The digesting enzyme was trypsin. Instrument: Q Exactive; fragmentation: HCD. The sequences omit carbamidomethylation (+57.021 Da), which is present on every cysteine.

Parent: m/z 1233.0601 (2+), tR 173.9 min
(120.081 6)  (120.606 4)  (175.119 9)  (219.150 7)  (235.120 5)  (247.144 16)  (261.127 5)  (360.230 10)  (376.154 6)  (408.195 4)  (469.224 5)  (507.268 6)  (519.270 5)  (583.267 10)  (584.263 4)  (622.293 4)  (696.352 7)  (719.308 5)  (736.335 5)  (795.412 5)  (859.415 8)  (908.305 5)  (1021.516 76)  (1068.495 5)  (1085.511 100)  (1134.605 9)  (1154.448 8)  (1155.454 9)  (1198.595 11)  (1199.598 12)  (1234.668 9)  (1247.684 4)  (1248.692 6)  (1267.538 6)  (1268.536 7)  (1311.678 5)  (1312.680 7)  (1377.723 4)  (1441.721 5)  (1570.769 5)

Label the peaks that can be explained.
175.119,y1
469.224,y3
583.267,y4
696.352,y5
859.415,y6
1085.511,y8
1198.595,y9
1311.678,y10
247.144,b2
360.230,b3
507.268,b4
622.293,b5
736.335,b6
1154.448,b9
1267.538,b10
519.270,y4-64
795.412,y6-64
1021.516,y8-64
1247.684,y10-64
719.308,b6-17
219.150,a2
261.127,int(IM[Oxidation])
376.154,int(IM[Oxidation]D)
408.195,int(FIM[Oxidation])
120.081,imm. F
1155.454,b9 M+1
1199.598,y9 M+1
1248.692,y10-64 M+1
1268.536,b10 M+1
1312.680,y10 M+1

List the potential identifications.
1. VFIM[Oxidation]DNCEELIPEYLNFM[Oxidation]R [0.99]